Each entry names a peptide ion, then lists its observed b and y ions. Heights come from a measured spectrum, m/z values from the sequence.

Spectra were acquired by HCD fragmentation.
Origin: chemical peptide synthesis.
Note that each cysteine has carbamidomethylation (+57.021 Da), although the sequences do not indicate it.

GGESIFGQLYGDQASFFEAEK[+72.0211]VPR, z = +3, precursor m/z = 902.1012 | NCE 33
115.050 6 b2
175.119 100 y1
244.093 42 b3
272.172 94 y2
331.125 10 b4
371.240 30 y3
444.209 28 b5
571.356 31 y4
591.277 19 b6
700.399 34 y5
771.436 68 y6
776.357 8 b8
889.441 12 b9
900.479 59 y7
1047.547 59 y8
1194.615 34 y9
1281.647 32 y10
1352.684 11 y11

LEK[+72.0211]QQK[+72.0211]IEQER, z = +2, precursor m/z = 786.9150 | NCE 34
175.119 100 y1
243.134 13 b2
304.162 8 y2
432.220 10 y3
443.250 13 b3
561.263 23 y4
674.347 26 y5
874.463 12 y6
1002.521 30 y7
1130.580 36 y8
1330.696 10 y9
1398.711 62 b10

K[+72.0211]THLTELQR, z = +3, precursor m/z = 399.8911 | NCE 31
175.119 43 y1
208.634 12 y3(2+)
220.119 7 b3(2+)
276.661 9 b4(2+)
302.171 2 b2
303.178 52 y2
323.680 1 y5(2+)
327.184 12 b5(2+)
380.222 2 y6(2+)
391.706 10 b6(2+)
416.262 99 y3
439.230 100 b3
448.751 24 y7(2+)
499.275 14 y8(2+)
545.304 78 y4
552.314 13 b4
646.352 59 y5
653.362 18 b5
759.436 25 y6
782.404 20 b6
895.488 4 b7
896.495 1 y7

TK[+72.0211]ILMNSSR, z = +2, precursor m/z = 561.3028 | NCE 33
175.119 15 y1
262.151 3 y2
302.171 57 b2
349.183 3 y3
387.215 3 b6(2+)
415.255 15 b3
463.226 13 y4
594.266 29 y5
707.350 73 y6
820.435 100 y7
1020.551 3 y8

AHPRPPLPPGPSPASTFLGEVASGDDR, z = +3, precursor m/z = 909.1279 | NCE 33
175.119 28 y1
209.103 57 b2
290.146 19 y2
462.194 4 y4
462.257 5 b4
549.226 4 y5
620.263 12 y6
651.359 3 b13(2+)
719.332 9 y7
761.363 4 y15(2+)
769.447 24 b7
780.918 3 b16(2+)
848.374 5 y8
854.452 5 b17(2+)
905.396 30 y9
910.994 5 b18(2+)
930.442 5 y19(2+)
978.969 28 y20(2+)
1018.480 19 y10
1020.574 10 b10
1132.563 8 y23(2+)
1132.595 8 b23(2+)
1165.548 11 y11
1204.659 12 b12
1259.140 100 y25(2+)
1266.596 6 y12
1301.711 13 b13
1353.628 8 y13
1424.665 7 y14
1521.718 10 y15
1859.877 5 y19

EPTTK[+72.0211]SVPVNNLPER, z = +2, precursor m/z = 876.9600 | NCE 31
175.119 31 y1
227.103 2 b2
401.214 43 y3
469.756 8 y8(2+)
514.298 1 y4
519.291 11 y9(2+)
620.314 8 b11(2+)
629.314 6 b5
742.384 7 y6
812.439 7 y14(2+)
841.453 5 y7
938.505 100 y8
1037.574 19 y9
1124.606 38 y10
1324.722 15 y11
1425.770 8 y12
1526.817 2 y13

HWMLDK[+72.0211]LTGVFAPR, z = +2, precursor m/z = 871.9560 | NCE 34
175.119 34 y1
272.172 19 y2
324.146 83 b2
455.186 15 b3
490.277 10 y4
646.367 13 y6
683.297 10 b5
747.415 27 y7
860.499 25 y8
1060.615 41 y9
1175.642 39 y10
1288.726 39 y11
1419.766 100 y12
1605.846 29 y13